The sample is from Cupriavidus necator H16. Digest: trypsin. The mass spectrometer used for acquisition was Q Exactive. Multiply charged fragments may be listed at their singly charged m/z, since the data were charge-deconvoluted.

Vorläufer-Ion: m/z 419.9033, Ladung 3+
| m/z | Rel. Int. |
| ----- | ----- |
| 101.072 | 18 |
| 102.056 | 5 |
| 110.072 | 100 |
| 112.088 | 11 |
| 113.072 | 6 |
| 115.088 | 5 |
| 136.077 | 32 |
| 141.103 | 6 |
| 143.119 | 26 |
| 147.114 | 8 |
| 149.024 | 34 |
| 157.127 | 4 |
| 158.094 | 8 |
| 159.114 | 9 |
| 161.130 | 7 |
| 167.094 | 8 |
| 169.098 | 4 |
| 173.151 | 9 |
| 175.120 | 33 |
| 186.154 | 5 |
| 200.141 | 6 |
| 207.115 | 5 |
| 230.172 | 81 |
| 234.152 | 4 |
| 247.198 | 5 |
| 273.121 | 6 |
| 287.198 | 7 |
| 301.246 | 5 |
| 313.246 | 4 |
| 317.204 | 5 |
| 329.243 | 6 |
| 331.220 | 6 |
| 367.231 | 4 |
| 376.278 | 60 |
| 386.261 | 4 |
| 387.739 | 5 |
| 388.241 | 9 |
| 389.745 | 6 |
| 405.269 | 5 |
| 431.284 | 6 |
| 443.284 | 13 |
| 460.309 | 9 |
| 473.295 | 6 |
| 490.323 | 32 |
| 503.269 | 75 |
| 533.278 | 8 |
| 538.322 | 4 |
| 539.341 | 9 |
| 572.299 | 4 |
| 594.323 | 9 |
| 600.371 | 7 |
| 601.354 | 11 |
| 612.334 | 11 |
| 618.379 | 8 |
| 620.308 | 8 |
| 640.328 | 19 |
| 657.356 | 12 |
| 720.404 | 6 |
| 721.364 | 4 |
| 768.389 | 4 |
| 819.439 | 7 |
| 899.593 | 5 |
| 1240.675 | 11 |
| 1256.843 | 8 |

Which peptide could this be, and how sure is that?
[+229.1629]-SADHQNK[+229.1629], 0.99

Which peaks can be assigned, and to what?
imm Q: 101.072
imm H: 110.072
tag ion: 230.172
b1: 317.204
y1: 376.278
b2: 388.241
y2-NH3: 473.295
y2: 490.323
b3: 503.269
y3-H2O: 600.371
y3-NH3: 601.354
a4: 612.334
y3: 618.379
b4: 640.328
b5: 768.389